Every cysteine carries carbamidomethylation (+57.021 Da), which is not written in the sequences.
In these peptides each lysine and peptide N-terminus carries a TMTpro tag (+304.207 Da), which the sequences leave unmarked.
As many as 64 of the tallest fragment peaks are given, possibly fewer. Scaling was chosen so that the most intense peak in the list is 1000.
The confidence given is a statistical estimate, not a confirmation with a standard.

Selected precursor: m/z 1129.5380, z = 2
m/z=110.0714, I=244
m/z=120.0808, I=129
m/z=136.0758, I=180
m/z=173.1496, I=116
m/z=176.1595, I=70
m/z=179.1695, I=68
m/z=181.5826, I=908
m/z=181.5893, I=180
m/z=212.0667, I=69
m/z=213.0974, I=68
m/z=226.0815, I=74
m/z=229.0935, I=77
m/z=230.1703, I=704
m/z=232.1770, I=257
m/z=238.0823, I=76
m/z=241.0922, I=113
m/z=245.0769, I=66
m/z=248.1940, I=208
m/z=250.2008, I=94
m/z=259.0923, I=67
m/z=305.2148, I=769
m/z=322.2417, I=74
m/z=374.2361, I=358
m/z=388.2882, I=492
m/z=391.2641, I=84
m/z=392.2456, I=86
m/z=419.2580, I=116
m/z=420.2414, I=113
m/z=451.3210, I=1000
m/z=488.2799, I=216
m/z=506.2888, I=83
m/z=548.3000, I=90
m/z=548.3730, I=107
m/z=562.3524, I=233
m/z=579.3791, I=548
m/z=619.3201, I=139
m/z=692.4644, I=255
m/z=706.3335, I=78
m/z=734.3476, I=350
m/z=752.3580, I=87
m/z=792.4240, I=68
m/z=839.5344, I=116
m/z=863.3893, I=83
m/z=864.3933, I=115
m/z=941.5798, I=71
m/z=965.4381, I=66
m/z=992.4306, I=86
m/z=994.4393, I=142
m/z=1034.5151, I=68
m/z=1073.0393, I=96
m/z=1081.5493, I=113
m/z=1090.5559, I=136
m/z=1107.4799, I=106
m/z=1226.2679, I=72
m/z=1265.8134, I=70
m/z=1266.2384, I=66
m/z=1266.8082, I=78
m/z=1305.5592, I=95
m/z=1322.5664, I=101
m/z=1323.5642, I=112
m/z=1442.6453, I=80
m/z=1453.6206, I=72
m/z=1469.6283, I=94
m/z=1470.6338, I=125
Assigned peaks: y1 at 451.3210, y2 at 579.3791, y3 at 692.4644, y4 at 839.5344, y2-NH3 at 562.3524, b2-H3PO4 at 488.2799, b3-H3PO4 at 619.3201, b4-H3PO4 at 734.3476, b5-H3PO4 at 863.3893, b6-H3PO4 at 992.4306, immonium F at 120.0808, cleaved tag at 305.2148
Rank 1: S(ph)NMDEENNTFIQK
Probability: 99%
Alternative assignments: nothing close
Modifications: phosphorylation on S1 | Molecular formula: C80[13C]14H151N20[15N]4O35PS | Explained intensity: 35% | Bond coverage: 4 of 12 | Protein: Sox C-terminal domain-containing protein (PF3D7_1138000, Q8IHY4) | Species: Plasmodium falciparum | Precursor neutral mass: 2257.061 Da | Residues the ladder does not order: S1-T9

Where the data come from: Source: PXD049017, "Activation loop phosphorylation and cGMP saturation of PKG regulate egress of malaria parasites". The sample was prepared from Plasmodium falciparum 3D7. Experimental condition: strain: 3D7; material: schizonts; treatment: compound 2 for 2 h then washout for 15 min; extract: phosphopeptides (SMOAC TiO2 and Fe-NTA), high pH reversed-phase fraction; tmt mix: PKG-GFP control, pkg T695A and pkg T695E lines (rapamycin treated), 3 biological x 2 technical replicates; fraction: 4. Digested with trypsin. The mass spectrometer used was Orbitrap Eclipse, with HCD as the fragmentation method.